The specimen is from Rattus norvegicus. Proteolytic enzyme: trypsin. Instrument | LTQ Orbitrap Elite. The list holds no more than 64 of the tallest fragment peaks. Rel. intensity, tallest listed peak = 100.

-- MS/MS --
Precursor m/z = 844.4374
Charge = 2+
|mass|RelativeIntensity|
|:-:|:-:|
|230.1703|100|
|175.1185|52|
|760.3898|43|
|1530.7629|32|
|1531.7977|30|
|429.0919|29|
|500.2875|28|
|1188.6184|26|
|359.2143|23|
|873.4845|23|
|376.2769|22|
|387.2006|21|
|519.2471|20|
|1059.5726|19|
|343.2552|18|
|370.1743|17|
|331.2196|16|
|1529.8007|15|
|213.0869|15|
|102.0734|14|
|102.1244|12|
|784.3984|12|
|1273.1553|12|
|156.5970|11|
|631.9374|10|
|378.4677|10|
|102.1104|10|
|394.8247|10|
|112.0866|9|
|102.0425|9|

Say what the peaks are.
y1+ 175.1185, y3+ 387.2006, y4+ 500.2875, b1+ 359.2143, b2+ 519.2471, b4+ 760.3898, b5+ 873.4845, y3-NH3+ 370.1743, a1+ 331.2196, Imm-R-NH3 112.0866, intact tag 230.1703

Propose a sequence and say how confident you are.
(+229.16)-EC(+57.02)LQLWEIPDR (99%)